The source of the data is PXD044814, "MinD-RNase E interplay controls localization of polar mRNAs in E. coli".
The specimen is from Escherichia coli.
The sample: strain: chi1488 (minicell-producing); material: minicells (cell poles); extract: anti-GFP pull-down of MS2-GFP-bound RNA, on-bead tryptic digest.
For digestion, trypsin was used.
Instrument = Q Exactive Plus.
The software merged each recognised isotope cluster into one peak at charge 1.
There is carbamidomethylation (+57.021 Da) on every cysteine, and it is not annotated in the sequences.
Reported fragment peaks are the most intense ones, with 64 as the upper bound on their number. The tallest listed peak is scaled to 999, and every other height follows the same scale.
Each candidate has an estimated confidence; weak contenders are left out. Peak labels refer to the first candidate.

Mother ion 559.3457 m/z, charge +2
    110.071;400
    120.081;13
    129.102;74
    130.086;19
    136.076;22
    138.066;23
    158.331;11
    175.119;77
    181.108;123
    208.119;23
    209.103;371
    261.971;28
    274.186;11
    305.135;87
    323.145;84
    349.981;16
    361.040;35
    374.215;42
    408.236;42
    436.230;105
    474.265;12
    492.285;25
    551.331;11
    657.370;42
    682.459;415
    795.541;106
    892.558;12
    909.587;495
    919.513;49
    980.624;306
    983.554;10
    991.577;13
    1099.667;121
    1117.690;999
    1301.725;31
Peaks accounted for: y1 +R = 175.12; y2 +V = 274.19; y6 = 682.46; y7 +L = 795.54; y8 +N = 909.59; y9 +A = 980.62; b2 +HA = 209.10; b3 +N = 323.15; b4 +L = 436.23; y8-NH3 = 892.56; b3-H2O = 305.14; a2 = 181.11; a4 = 408.24; precursor = 1117.69; immonium H = 110.07
Best match: HANLPVLVVR
Reliability: 99%
Other contenders: none close
Formula: C51H88N16O12 | Monoisotopic mass: 1116.6768 Da | Precursor error: +0.1 ppm | Bond coverage: 6 of 9 | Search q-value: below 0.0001 | From protein: Universal stress protein G (uspG, Q8XBT3) | Order not shown by the fragments: P5-V8